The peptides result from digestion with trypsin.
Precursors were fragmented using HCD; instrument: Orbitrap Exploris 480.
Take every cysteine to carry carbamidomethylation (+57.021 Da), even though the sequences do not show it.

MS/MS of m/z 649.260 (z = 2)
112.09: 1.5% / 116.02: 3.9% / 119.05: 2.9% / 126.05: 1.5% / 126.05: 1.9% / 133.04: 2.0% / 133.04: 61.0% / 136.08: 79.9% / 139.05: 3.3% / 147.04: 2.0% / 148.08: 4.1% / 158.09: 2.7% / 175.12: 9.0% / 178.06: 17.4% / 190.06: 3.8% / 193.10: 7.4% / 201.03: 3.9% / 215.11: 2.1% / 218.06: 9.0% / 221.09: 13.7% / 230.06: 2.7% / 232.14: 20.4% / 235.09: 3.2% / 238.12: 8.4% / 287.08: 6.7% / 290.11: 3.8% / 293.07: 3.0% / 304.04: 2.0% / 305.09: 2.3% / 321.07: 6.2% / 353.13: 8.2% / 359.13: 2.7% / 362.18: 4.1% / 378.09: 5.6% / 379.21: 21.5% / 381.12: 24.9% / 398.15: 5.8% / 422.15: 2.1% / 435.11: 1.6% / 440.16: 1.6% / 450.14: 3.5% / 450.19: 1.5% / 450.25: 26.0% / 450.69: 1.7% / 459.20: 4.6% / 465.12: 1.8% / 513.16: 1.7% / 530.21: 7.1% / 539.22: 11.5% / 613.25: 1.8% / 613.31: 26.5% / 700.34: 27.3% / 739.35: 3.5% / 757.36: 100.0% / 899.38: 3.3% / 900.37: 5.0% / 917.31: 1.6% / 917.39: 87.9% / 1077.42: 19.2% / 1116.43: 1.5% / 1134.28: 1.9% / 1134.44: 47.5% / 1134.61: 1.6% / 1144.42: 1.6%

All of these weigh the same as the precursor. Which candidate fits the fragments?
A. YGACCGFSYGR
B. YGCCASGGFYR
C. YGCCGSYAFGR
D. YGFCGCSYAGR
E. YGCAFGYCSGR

Pick C, YGCCGSYAFGR. Count of matched b and y ions: 6 for A, 9 for B, 14 for C, 6 for D and 9 for E.

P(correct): 99%
Peak assignments: immonium R-NH3 112.09, immonium C(cam) 133.04, immonium Y 136.08, y1-NH3+ 158.09, y1+ 175.12, internal-GC-CO 190.06, a2+ 193.10, y2-NH3+ 215.11, internal-GC 218.06, b2+ 221.09, y2+ 232.14, internal-CGS-H2O 287.08, internal-CC-CO 293.07, internal-CGS 305.09, internal-CC 321.07, a3+ 353.13, y3-NH3+ 362.18, internal-GCC 378.09, y3+ 379.21, b3+ 381.12, internal-GCCG 435.11, y8-H2O++ 450.19, y4+ 450.25, y8-NH3++ 450.69, y8++ 459.20, internal-CCGS 465.12, y9-H2O++ 530.21, y9++ 539.22, y5+ 613.31, y6+ 700.34, y7-H2O+ 739.35, y7+ 757.36, y8-H2O+ 899.38, y8-NH3+ 900.37, y8+ 917.39, y9+ 1077.42, y10-H2O+ 1116.43, y10+ 1134.44